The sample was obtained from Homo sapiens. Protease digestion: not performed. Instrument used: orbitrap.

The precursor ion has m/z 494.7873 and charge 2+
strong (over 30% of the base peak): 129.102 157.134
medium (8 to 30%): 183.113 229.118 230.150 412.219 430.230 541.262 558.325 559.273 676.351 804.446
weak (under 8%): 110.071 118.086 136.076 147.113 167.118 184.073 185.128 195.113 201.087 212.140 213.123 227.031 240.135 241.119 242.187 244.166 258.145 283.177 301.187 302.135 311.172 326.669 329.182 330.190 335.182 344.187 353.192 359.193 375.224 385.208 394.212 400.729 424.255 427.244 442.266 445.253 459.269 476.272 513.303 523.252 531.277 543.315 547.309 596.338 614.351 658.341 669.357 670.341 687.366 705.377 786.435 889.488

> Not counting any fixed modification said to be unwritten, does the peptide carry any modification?
No, none to report.

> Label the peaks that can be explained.
118.09 = y(1) +V, 375.22 = y(3) +KE, 476.27 = y(4) +T, 547.31 = y(5) +A, 676.35 = y(6) +E, 804.45 = y(7) +K, 459.27 = y(8)++ +L, 185.13 = b(2) +AL, 442.27 = b(4) +KE, 513.30 = b(5) +A, 614.35 = b(6) +T, 229.12 = y(2)-H2O, 658.34 = y(6)-H2O, 786.44 = y(7)-H2O, 394.21 = y(7)-NH3++, 167.12 = b(2)-H2O, 424.26 = b(4)-H2O, 213.12 = b(4)-NH3++, 596.34 = b(6)-H2O, 427.24 = b(8)-H2O++, 157.13 = a(2), 283.18 = internal ATK-H2O, 301.19 = internal ATK, 302.14 = internal EAT, 311.17 = internal KEA-H2O, 329.18 = internal KEA, 359.19 = internal TKE, 430.23 = internal KEAT

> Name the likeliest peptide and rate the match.
ALKEATKEV, probability 0.99

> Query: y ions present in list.
y1, y3, y4, y5, y6, y7 and y8.

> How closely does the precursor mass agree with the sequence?
Against the calculated m/z of 494.7873, the error is 0.0 ppm.

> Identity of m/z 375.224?
m/z 375.224 = y(3); the last 3 residues (KEV), charge 1+.